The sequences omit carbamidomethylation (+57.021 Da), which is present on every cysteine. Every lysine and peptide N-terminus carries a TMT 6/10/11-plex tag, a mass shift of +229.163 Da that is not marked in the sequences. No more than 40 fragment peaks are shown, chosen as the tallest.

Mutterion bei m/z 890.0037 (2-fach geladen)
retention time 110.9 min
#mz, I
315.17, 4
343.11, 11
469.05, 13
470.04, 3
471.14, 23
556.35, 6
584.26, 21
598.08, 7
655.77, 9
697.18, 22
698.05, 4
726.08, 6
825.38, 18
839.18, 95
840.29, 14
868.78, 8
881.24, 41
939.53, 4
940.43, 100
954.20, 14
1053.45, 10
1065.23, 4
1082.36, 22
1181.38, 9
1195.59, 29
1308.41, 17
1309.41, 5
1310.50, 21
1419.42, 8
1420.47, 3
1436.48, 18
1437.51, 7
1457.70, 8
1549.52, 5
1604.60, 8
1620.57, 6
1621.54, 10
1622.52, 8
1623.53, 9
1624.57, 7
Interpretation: LQLLQDLQEFFR
Estimated confidence: almost certain
Modified residues: only the fixed ones | Theoretical neutral mass: 1777.9930 Da | Share of listed intensity explained: 90% | Cleavages seen: 11 of 11 | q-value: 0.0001
Fragment ions: 315.17 a1, 343.11 b1, 469.05 y3, 470.04 y3 isotope, 471.14 b2, 556.35 a3, 584.26 b3, 598.08 y4, 697.18 b4, 698.05 b4 isotope, 726.08 y5, 825.38 b5, 839.18 y6, 840.29 y6 isotope, 881.24 prec-H2O++, 940.43 b6, 954.20 y7, 1053.45 b7, 1065.23 y8-NH3, 1082.36 y8, 1181.38 b8, 1195.59 y9, 1308.41 y10, 1309.41 y10 isotope, 1310.50 b9, 1419.42 y11-NH3, 1420.47 y11-NH3 isotope, 1436.48 y11, 1437.51 y11 isotope, 1457.70 b10, 1604.60 b11

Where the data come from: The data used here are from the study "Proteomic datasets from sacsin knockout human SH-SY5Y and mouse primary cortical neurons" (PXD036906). The sample under study is from Mus musculus. Enzymatic digestion was performed using trypsin. Fragmentation: CID. Fragments were measured at unit resolution, so match them within 0.5 m/z.